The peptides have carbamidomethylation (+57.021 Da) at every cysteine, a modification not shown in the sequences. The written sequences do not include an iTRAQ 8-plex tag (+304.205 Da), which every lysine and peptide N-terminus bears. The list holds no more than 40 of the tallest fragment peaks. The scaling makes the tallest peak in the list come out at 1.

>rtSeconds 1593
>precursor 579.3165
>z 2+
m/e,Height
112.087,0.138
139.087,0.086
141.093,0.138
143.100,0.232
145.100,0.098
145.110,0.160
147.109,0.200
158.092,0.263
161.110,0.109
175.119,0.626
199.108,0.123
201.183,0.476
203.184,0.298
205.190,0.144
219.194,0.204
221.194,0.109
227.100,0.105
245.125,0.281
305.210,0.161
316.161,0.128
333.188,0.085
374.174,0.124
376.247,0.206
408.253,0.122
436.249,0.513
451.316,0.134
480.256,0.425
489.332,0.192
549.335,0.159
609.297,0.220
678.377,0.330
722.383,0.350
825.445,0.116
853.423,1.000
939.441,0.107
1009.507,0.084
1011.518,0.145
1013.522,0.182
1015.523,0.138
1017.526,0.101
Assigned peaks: 175.119 y1; 333.188 y3; 480.256 y4; 609.297 y5; 722.383 y6; 436.249 b1; 549.335 b2; 678.377 b3; 825.445 b4; 158.092 y1-NH3; 245.125 y2-NH3; 316.161 y3-NH3; 408.253 a1; 112.087 imm. R-NH3; 305.210 whole tag
Proposed peptides:
1. MIEFASR (99%)
PTMs: only the fixed ones; Molecular formula: C44[13C]7H84N13[15N]O14S; Theoretical neutral mass: 1156.6217 Da; Matched intensity: 44%; Cleavages seen: 5 of 6; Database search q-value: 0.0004; Protein match: alcohol dehydrogenase (NADP(+)) (MAE_49470, B0JW26); Position in protein: 292-298

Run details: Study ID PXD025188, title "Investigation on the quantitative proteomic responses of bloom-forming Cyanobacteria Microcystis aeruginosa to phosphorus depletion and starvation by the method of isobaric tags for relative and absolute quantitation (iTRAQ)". The analysed material came from Microcystis aeruginosa. Conditions of this sample: strain: FACHB-905; material: cells; medium: BG-11 with varied phosphorus; time: 7 days; mixed conditions: phosphorus 5.4 mg/L (2 replicates), 0.054 mg/L (3 replicates), 0 mg/L (3 replicates); fraction: SCX fraction 5. Enzymatic digestion was performed using trypsin. Instrument: Q Exactive HF; fragmentation: HCD.